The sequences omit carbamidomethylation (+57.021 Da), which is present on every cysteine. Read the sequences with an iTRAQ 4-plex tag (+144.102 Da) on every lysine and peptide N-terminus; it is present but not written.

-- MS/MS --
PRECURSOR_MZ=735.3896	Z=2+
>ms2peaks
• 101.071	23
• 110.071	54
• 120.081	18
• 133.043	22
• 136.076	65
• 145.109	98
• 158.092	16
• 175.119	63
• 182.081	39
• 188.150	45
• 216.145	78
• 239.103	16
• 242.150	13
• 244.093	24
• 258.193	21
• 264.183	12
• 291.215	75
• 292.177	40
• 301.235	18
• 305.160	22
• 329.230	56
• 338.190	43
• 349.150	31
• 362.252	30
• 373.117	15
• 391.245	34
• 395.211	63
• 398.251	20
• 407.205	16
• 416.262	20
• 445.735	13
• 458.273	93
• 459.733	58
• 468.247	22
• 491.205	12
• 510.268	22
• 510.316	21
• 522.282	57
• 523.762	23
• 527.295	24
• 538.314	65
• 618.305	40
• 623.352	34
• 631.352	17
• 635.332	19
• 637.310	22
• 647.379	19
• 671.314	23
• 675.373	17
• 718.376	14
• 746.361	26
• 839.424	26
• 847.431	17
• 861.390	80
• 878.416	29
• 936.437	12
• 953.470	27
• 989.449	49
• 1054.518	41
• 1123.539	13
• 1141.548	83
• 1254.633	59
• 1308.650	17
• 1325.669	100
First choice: ALSTNSELSTFR
Probability correct: 99%
Modifications: only the fixed ones
Molecular formula: C60[13C]3H104N17[15N]O22
Matched intensity: 35%
Cleavages seen: 8 of 11
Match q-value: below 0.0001
Protein match: Collectin-12 (Colec12, Q8K4Q8)
Location: 101-112
Taxon: Mus musculus
Assignments: 120.081 [F immonium], 145.109 [intact tag], 158.092 [y1-NH3], 175.119 [y1], 188.150 [a1], 216.145 [b1], 301.235 [a2], 305.160 [y2-NH3], 329.230 [b2], 398.251 [b3-H2O], 416.262 [b3], 510.268 [y4], 623.352 [y5], 631.352 [b5], 839.424 [y7], 847.431 [b7], 936.437 [y8-NH3], 953.470 [y8], 1054.518 [y9], 1123.539 [y10-H2O], 1141.548 [y10], 1254.633 [y11]

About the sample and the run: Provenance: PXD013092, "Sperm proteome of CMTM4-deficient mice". The sample originates from Mus musculus. Experimental condition: material: sperm; itraq mix: Cmtm4 knockout and wild type. Proteins were digested with trypsin. The mass spectrometer was Q Exactive.